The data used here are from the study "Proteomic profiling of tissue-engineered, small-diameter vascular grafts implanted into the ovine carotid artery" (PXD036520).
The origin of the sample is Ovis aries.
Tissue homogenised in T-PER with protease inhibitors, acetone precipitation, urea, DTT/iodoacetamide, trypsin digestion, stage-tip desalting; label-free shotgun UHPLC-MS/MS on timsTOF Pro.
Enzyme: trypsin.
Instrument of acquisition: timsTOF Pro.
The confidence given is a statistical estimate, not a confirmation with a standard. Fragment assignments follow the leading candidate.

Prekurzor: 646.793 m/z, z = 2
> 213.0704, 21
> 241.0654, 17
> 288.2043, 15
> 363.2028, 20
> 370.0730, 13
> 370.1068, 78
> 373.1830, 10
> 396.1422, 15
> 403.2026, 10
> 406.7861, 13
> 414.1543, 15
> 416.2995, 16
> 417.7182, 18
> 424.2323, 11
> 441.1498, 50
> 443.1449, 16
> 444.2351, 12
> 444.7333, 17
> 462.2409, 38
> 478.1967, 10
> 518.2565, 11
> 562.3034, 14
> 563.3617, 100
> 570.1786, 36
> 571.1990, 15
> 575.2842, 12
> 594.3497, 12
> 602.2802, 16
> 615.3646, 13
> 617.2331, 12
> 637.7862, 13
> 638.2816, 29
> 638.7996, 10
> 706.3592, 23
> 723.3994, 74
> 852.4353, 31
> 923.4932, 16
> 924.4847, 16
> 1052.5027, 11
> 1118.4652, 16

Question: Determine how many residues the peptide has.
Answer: Residues: 10.

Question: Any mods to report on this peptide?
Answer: Yes. Modification list: cyclised carbamidomethylation on C1 and carbamidomethylation on C6.

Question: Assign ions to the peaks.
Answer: 288.2043 = y2 | 416.2995 = y3 | 563.3617 = y4 | 723.3994 = y5 | 852.4353 = y6 | 923.4932 = y7 | 462.2409 = y7++ | 1052.5027 = y8 | 575.2842 = y9++ | 241.0654 = b2 | 370.1068 = b3 | 441.1498 = b4 | 570.1786 = b5 | 1118.4652 = b9 | 706.3592 = y5-NH3 | 417.7182 = y6-H2O++ | 518.2565 = y8-NH3++ | 213.0704 = a2 | 637.7862 = parent-H2O++ | 638.2816 = parent-NH3++

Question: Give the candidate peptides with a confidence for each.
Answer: C(pyrocam)PEAEC(cam)FKLR - fairly confident, 90%

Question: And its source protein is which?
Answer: Integrin subunit alpha 5 (ITGA5, A0AC11BZJ9), residues 962 to 971; number of other genes with the same peptide: 1.

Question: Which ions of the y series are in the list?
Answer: y2, y3, y4, y5, y6, y7, y8 and y9.